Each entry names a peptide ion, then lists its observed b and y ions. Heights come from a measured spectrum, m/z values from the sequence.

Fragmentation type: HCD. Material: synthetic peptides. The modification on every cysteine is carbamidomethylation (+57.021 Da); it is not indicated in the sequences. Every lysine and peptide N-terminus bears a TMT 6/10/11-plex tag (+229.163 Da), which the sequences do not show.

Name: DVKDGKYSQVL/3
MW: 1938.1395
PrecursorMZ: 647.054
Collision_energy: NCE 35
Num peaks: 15
132.102 4 y1
231.170 6 y2
345.197 24 b1
401.265 8 b3^2
458.779 100 b4^2
487.290 3 b5^2
665.919 4 b6^2
747.450 3 b7^2
748.448 5 y9^2
790.966 5 b8^2
797.982 13 y10^2
854.995 8 b9^2
916.550 4 b4
1023.604 16 y7
1138.631 3 y8

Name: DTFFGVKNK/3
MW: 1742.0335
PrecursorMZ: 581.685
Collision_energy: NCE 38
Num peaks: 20
345.197 100 b1
376.276 50 y1
424.292 36 y3^2
446.245 41 b2
473.826 15 y4^2
490.319 56 y2
502.337 53 y5^2
575.871 56 y6^2
593.313 49 b3
627.368 27 b7^2
649.405 36 y7^2
684.390 21 b8^2
699.929 77 y8^2
740.382 28 b4
797.403 30 b5
847.577 22 y3
896.472 18 b6
946.645 3 y4
1003.666 13 y5
1150.735 4 y6

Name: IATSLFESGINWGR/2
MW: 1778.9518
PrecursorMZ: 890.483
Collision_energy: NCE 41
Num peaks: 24
175.119 56 y1
232.140 16 y2
343.254 100 b1
414.291 63 b2
418.220 25 y3
515.339 41 b3
532.263 18 y4
533.259 6 y9^2
602.371 58 b4
645.347 7 y5
702.368 15 y6
715.455 59 b5
789.400 52 y7
862.524 29 b6
918.443 13 y8
991.566 21 b7
1065.511 18 y9
1078.598 8 b8
1135.620 18 b9
1178.595 9 y10
1265.627 16 y11
1362.747 4 b11
1366.675 15 y12
1437.712 27 y13

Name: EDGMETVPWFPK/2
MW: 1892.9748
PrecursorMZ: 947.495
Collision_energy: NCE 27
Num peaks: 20
359.213 7 b1
376.276 4 y1
473.328 100 y2
474.240 27 b2
531.261 2 b3
620.397 19 y3
662.302 5 b4
791.344 11 b5
806.476 3 y4
892.392 19 b6
903.529 99 y5
991.460 85 b7
1002.597 6 y6
1088.513 2 b8
1103.645 6 y7
1232.688 2 y8
1274.592 8 b9
1420.750 6 y10
1421.661 19 b10
1535.777 1 y11

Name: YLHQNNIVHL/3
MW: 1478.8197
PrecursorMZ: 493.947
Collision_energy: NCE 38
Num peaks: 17
132.102 10 y1
269.161 49 y2
322.192 10 b3^2
368.229 9 y3
386.221 27 b4^2
393.234 43 b1
443.243 35 b5^2
481.313 2 y4
500.264 100 b6^2
506.318 62 b2
556.806 24 b7^2
595.356 3 y5
606.340 2 b8^2
643.377 32 b3
709.399 3 y6
771.435 5 b4
999.521 2 b6

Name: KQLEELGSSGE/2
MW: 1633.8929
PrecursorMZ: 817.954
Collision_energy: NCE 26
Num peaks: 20
148.060 4 y1
205.082 8 y2
292.114 13 y3
379.146 4 y4
436.167 11 y5
543.832 58 b5^2
549.251 14 y6
587.428 8 b1
600.374 94 b6^2
628.884 61 b7^2
672.400 100 b8^2
678.294 7 y7
715.487 3 b2
715.916 94 b9^2
744.427 62 b10^2
807.337 3 y8
957.613 13 b4
1086.656 9 b5
1199.740 8 b6
1256.761 6 b7

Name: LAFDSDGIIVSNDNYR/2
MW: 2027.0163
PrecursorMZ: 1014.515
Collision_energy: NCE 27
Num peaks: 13
175.119 17 y1
343.254 67 b1
414.291 50 b2
452.225 100 y3
561.360 17 b3
676.387 100 b4
768.327 17 y6
867.396 17 y7
878.446 83 b6
980.480 17 y8
1048.551 17 b8
1150.585 50 y10
1352.644 33 y12

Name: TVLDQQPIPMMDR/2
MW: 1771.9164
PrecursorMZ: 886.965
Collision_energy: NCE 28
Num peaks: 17
175.119 100 y1
290.146 8 y2
331.218 59 b1
421.186 7 y3
430.286 73 b2
543.370 57 b3
649.280 83 y5
658.397 6 b4
859.416 52 y7
914.514 65 b6
1011.567 10 b7
1124.651 62 b8
1230.561 29 y10
1343.645 31 y11
1352.745 5 b10
1442.713 15 y12
1598.812 14 b12

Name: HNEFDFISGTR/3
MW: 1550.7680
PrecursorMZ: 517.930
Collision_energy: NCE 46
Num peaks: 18
175.119 43 y1
184.118 17 b1^2
241.140 56 b2^2
276.167 4 y2
305.661 27 b3^2
333.188 11 y3
367.229 100 b1
379.195 3 b4^2
420.220 71 y4
436.709 6 b5^2
481.272 46 b2
533.304 24 y5
593.280 3 y10^2
610.315 26 b3
680.373 22 y6
757.383 4 b4
795.400 11 y7
872.410 23 b5

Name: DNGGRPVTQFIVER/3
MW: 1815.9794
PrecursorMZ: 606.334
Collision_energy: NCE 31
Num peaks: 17
175.119 83 y1
345.197 28 b1
365.196 100 b5^2
403.230 6 y3
544.809 11 y9^2
573.283 11 b4
577.809 22 b9^2
651.344 44 b10^2
663.382 17 y5
679.881 6 y12^2
707.886 50 b11^2
736.902 56 y13^2
757.420 44 b12^2
791.441 11 y6
821.941 100 b13^2
892.489 22 y7
1088.610 61 y9